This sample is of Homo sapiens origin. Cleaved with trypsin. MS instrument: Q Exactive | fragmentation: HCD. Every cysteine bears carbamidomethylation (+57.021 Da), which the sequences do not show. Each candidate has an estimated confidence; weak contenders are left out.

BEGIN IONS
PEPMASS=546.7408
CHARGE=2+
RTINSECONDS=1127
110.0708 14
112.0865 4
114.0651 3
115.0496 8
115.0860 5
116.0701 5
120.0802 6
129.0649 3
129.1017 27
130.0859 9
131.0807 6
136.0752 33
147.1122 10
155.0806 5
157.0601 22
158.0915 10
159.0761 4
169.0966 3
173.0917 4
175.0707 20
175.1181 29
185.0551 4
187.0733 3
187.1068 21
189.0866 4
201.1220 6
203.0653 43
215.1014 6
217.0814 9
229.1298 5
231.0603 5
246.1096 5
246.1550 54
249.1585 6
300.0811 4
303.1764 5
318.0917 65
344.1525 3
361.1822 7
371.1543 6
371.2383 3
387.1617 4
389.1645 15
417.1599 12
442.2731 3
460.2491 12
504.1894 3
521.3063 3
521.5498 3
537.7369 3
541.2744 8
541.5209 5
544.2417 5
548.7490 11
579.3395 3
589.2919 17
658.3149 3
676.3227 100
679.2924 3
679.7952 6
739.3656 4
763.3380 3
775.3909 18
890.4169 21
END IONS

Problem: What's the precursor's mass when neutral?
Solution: A neutral mass of 1091.467 Da follows from (m/z − 1.00728) × 2.

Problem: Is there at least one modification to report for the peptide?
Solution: No, nothing to report.

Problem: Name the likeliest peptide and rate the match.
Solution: SDDVSEVDAR
How sure: 0.99

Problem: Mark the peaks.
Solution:
- R-NH3 immonium, 112.0865
- y1-NH3, 158.0915
- internal VS-H2O, 169.0966
- a2, 175.0707
- y1, 175.1181
- b2-H2O, 185.0551
- internal VS, 187.1068
- internal SE-CO, 189.0866
- b2, 203.0653
- internal DV, 215.1014
- internal SE, 217.0814
- y2-NH3, 229.1298
- internal DD, 231.0603
- y2, 246.1550
- b3-H2O, 300.0811
- b3, 318.0917
- y3-NH3, 344.1525
- y3, 361.1822
- a4, 389.1645
- b4, 417.1599
- y4, 460.2491
- b5, 504.1894
- p-H2O++, 537.7369
- y5, 589.2919
- y6-H2O, 658.3149
- y6, 676.3227
- y7, 775.3909
- y8, 890.4169

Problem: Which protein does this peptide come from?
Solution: SWI/SNF-related matrix-associated actin-dependent regulator of chromatin subfamily A member 4 (SMARCA4, P51532), residues 695 to 704.